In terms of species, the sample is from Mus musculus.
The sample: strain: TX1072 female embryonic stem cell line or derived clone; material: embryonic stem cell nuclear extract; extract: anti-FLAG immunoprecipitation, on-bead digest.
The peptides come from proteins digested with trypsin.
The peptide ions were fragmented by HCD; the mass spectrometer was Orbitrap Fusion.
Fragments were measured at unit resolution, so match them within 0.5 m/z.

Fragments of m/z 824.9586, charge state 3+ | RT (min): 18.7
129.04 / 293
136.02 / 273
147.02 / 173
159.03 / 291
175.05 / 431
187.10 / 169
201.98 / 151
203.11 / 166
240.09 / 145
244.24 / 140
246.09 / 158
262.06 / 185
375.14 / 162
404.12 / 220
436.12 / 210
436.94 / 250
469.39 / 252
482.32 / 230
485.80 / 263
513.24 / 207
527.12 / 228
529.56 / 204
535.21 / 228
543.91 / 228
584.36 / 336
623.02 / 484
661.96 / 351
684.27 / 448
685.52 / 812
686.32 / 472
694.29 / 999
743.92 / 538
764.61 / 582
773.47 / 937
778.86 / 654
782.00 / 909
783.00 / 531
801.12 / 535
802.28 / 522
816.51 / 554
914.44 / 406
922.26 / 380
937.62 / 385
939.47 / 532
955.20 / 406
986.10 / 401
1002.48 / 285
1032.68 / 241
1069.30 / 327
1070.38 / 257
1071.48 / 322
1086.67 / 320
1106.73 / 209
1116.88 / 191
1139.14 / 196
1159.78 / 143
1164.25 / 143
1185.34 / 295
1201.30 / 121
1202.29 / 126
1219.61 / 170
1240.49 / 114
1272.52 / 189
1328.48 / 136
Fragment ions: y1 (175.05), y2 (262.06), y5 (623.02), y8 (939.47), y10 (1185.34), y11 (1272.52), y13 2+ (743.92), y17 3+ (661.96), b6 2+ (436.12), b7 (986.10), b9 (1201.30), b18 2+ (1106.73), y3-H2O (375.14), b8-H2O (1069.30), immonium Y (136.02)
Possible peptides:
1. [+42.0106]-M[+15.9949]YHHEDDTNSDMNSDDDMSR [0.80]
2. [+42.0106]-MYHHEDDTNSDM[+15.9949]NSDDDMSR [0.15]
Protein match: Paternally-expressed gene 3 protein (Peg3, Q3URU2)
Position in protein: 1-20